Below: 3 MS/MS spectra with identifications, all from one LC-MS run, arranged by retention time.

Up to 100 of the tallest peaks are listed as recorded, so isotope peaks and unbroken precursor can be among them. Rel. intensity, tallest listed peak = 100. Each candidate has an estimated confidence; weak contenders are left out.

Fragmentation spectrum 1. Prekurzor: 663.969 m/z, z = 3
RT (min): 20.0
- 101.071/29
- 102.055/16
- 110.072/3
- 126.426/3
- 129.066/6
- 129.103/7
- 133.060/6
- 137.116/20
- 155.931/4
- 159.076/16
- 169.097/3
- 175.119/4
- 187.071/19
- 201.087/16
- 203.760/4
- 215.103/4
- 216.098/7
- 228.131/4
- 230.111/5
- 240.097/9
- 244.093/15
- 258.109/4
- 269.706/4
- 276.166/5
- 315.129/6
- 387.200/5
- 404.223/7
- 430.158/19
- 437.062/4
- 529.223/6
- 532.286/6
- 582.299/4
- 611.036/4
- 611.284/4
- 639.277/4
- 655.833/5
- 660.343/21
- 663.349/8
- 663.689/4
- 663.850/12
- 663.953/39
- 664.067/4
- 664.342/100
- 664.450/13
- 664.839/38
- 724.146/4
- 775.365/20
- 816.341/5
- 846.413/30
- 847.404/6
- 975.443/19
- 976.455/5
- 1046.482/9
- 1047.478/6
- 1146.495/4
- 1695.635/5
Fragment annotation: y(1) 175.12, y(2) 276.17, y(3) 404.22, y(4) 532.29, y(5) 660.34, y(6) 775.37, y(7) 846.41, y(8) 975.44, y(9) 1046.48, b(2) 187.07, b(3) 315.13, b(4) 430.16, b(5) 529.22, y(3)-NH3 387.20, b(6)-H2O 639.28, a(2) 159.08, internal-AE 201.09, internal-DV 215.10, internal-SQ 216.10, internal-VQ 228.13, internal-QT 230.11, internal-QD 244.09, imm Q 101.07, imm E 102.06, y(8) isotope 976.46, y(9) isotope 1047.48
Suggested sequence: DAQDVQASQAEADQQQTR isolated at M+1
Posterior probability: 0.90
Runners-up: none close
Chemical formula: C77H125N27O35; Cleavages seen: 13 of 17; From protein: Ribosome-binding protein 1 (RRBP1, Q9P2E9); Position in protein: 971-988

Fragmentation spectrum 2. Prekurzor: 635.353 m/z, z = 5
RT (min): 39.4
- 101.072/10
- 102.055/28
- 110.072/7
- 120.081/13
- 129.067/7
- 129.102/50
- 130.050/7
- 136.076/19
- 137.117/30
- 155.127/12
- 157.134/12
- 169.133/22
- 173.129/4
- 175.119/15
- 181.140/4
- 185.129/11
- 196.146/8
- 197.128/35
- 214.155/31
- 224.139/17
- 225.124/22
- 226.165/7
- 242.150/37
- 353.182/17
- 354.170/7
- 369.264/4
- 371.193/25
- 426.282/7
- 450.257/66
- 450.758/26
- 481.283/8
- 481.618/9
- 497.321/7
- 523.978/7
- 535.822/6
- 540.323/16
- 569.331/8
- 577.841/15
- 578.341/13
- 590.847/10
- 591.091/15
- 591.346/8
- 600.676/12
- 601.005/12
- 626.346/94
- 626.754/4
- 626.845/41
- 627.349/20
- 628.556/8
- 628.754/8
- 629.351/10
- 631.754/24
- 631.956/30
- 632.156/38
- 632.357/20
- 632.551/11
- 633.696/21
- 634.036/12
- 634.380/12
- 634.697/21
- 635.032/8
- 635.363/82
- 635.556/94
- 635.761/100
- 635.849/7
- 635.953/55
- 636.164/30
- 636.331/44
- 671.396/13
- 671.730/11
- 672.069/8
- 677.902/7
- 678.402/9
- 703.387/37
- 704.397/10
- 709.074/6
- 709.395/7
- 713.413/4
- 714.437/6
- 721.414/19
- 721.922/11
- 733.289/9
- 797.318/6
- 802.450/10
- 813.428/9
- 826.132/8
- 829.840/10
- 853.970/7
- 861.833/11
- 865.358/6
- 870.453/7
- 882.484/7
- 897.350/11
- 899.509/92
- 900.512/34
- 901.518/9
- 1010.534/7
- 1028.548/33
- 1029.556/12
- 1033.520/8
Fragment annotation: y(1) 175.12, y(7) 802.45, y(10)++ 577.84, y(12)++ 677.90, y(13)++ 721.41, y(13)+++ 481.28, y(14)+++ 523.98, y(16)+++ 600.68, y(17)+++ 633.70, y(18)+++ 671.40, b(3) 369.26, b(4) 497.32, b(7) 813.43, b(8) 870.45, b(9) 1033.52, y(6)-H2O 713.41, y(10)-NH3++ 569.33, precursor-H2O^5 631.75, precursor-NH3^5 631.96, precursor^5 635.36, imm Q 101.07, imm E 102.06, imm Y 136.08, y(13)+++ isotope 481.62, y(10)++ isotope 578.34, y(16)+++ isotope 601.01, precursor-NH3^5 isotope 632.16, precursor-NH3^5 2nd isotope 632.36, y(17)+++ isotope 634.04, y(18)+++ isotope 671.73, y(18)+++ 2nd isotope 672.07, y(12)++ isotope 678.40, y(13)++ isotope 721.92
Suggested sequence: RIVQNSN[Deamidated]GYKIVTEKSTVPVRAAESIRR
Posterior probability: 0.90
Runners-up: none close
Chemical formula: C136H234N44O43; Cleavages seen: 14 of 27; From protein: UDP-glucose 6-dehydrogenase (UGDH, O60701); Position in protein: 115-142

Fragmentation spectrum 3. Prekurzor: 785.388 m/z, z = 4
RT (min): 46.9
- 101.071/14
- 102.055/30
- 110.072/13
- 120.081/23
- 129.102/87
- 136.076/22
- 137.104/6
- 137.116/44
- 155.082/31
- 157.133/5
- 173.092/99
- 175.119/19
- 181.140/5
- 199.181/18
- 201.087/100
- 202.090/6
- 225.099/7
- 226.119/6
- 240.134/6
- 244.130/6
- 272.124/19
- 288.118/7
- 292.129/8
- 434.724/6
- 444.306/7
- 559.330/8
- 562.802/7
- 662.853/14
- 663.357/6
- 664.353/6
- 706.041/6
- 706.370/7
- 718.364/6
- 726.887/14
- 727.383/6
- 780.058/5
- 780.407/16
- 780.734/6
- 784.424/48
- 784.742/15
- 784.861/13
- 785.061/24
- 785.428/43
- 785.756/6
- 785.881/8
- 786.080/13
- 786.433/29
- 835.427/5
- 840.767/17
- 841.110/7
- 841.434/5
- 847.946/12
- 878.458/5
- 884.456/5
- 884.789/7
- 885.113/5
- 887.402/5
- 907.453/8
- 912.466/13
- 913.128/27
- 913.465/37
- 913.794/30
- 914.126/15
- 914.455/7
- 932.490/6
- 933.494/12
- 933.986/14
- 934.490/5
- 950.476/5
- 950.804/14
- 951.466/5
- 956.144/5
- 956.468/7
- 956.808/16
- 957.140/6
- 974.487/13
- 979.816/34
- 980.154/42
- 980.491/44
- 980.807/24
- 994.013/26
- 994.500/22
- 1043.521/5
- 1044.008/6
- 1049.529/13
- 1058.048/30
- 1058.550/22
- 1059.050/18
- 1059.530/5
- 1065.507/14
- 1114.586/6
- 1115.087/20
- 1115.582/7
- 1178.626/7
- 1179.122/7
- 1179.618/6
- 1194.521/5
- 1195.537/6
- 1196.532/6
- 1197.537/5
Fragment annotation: y(1) 175.12, y(3) 444.31, y(4) 559.33, y(7)++ 434.72, y(10)++ 562.80, y(12)++ 662.85, y(13)++ 726.89, y(15)++ 847.95, y(16)++ 912.47, y(17)++ 994.01, y(18)++ 1058.05, y(19)++ 1114.59, y(20)++ 1178.63, y(23)+++ 913.13, y(24)+++ 956.14, y(25)+++ 979.82, b(2) 201.09, b(3) 272.12, y(13)-NH3++ 718.36, y(18)-NH3++ 1049.53, a(2) 173.09, a(3) 244.13, internal-AES 288.12, internal-YQ 292.13, imm Q 101.07, imm E 102.06, imm H 110.07, imm Y 136.08, b(2) isotope 202.09, y(12)++ isotope 663.36, y(13)++ isotope 727.38, y(23)+++ isotope 913.47, y(23)+++ 2nd isotope 913.79, y(23)+++ 3rd isotope 914.13, y(25)+++ isotope 980.15, y(25)+++ 2nd isotope 980.49, y(18)++ isotope 1058.55, y(18)++ 2nd isotope 1059.05, y(19)++ isotope 1115.09, y(19)++ 2nd isotope 1115.58, y(20)++ isotope 1179.12, y(20)++ 2nd isotope 1179.62
Suggested sequence: AEAESMYQIKYEELQSLAGKHGDDLRR isolated at M+1
Posterior probability: 0.90
Runners-up: none close
Chemical formula: C134H213N39O46S; Cleavages seen: 16 of 26; From protein: Keratin, type II cytoskeletal 8 (KRT8, P05787); Position in protein: 276-302

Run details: Biological source: Homo sapiens. Conditions of this sample: strain: MCF-7; material: cell lysate; method: SILAC, Q Exactive; silac pair: MCF-7 vs MCF-7 control. The digestion used trypsin. Ion dissociation was performed by HCD.